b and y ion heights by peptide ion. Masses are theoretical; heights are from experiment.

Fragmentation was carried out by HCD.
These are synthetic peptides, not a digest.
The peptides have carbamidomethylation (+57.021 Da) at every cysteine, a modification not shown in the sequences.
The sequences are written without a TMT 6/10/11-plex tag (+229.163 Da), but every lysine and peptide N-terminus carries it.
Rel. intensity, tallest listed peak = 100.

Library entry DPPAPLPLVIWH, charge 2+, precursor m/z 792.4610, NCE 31
156.077	99	y1
342.156	100	y2
345.197	65	b1
455.240	14	y3
610.340	41	b4
764.445	37	y6
820.477	98	b6
1030.613	36	b8
1129.682	46	b9
1239.725	19	y11
1242.766	81	b10

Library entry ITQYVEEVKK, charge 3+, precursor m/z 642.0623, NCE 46
343.254	100	b1
367.270	4	y2²⁺
376.276	97	y1
416.805	11	y3²⁺
444.302	55	b2
481.326	9	y4²⁺
545.847	6	y5²⁺
572.361	94	b3
595.381	9	y6²⁺
676.913	6	y7²⁺
733.534	21	y2
735.424	63	b4
740.942	2	y8²⁺
791.466	4	y9²⁺
832.602	10	y3
834.492	26	b5
961.645	9	y4
963.535	26	b6
1090.687	13	y5
1092.578	22	b7
1189.756	6	y6
1191.646	5	b8
1352.819	6	y7

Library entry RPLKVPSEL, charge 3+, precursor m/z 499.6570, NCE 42
132.102	88	y1
193.639	48	b1²⁺
261.145	14	y2
348.177	25	y3
386.271	82	b1
445.229	86	y4
477.337	100	b4²⁺
526.871	53	b5²⁺
556.350	7	y8²⁺
575.397	11	b6²⁺
596.408	81	b3
618.913	22	b7²⁺
683.435	11	b8²⁺
1111.692	15	y8

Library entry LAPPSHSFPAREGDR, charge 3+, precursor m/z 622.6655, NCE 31
175.119	77	y1
343.254	24	b1
347.167	10	y3
400.704	4	y7²⁺
414.291	38	b2
416.748	9	b6²⁺
460.264	21	b7²⁺
474.238	3	y8²⁺
476.210	2	y4
517.754	3	y9²⁺
533.798	4	b8²⁺
678.326	4	y12²⁺
695.429	16	b5
695.893	3	b11²⁺
726.853	42	y13²⁺
760.415	12	b12²⁺
762.371	31	y14²⁺
800.401	5	y7
846.439	100	b14²⁺
947.469	3	y8
1034.501	3	y9

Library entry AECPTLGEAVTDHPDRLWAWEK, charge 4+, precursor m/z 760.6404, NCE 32
376.276	44	y1
430.250	12	b2
505.318	12	y2
522.951	25	y10³⁺
590.281	50	b3
594.976	6	y12³⁺
609.353	12	y7²⁺
651.678	6	y14³⁺
691.398	19	y3
694.692	6	y15³⁺
713.699	12	y16³⁺
715.393	62	y9²⁺
751.394	19	y17³⁺
762.435	12	y4
783.721	12	b19³⁺
783.923	100	y10²⁺
788.381	44	b5
841.436	31	y11²⁺
891.960	69	y12²⁺
901.465	25	b6
941.494	44	y13²⁺
948.514	12	y5
958.487	19	b7
977.013	38	y14²⁺
1041.534	19	y15²⁺
1061.598	19	y6
1070.045	56	y16²⁺
1087.529	12	b8
1126.587	12	y17²⁺
1158.566	19	b9